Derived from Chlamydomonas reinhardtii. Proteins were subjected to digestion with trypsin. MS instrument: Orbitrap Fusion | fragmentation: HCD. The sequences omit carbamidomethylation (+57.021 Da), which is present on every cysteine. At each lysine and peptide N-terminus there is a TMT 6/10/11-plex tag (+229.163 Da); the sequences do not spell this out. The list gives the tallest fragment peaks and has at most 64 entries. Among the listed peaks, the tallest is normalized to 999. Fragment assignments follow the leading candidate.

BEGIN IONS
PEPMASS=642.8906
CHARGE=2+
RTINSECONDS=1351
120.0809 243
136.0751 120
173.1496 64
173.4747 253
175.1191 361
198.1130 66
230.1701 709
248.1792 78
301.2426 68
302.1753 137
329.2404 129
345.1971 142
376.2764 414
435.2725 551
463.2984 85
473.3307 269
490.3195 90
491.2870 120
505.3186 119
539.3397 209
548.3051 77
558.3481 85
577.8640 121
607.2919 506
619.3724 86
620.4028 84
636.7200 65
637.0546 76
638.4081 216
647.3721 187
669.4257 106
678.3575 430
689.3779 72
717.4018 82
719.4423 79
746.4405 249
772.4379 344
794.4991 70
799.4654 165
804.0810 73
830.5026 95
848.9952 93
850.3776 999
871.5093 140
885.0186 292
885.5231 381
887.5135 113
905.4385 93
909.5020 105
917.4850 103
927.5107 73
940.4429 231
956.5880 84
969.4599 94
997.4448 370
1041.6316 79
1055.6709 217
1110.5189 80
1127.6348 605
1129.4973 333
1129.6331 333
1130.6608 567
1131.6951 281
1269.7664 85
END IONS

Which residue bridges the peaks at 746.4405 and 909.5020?
The spacing comes out at 163.0615. That corresponds to tyrosine (Y), residue mass 163.0633.

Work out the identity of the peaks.
F immonium: 120.0809
Y immonium: 136.0751
intact tag: 230.1701
y1: 376.2764
b3: 491.2870
y2: 539.3397
b4: 548.3051
y3: 638.4081
b5: 647.3721
b6: 746.4405
y5: 794.4991
b7: 909.5020

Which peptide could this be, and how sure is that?
GGFGVVYK
How sure: confident, 98%

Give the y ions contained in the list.
y1, y2, y3 and y5.

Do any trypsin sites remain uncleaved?
There are none.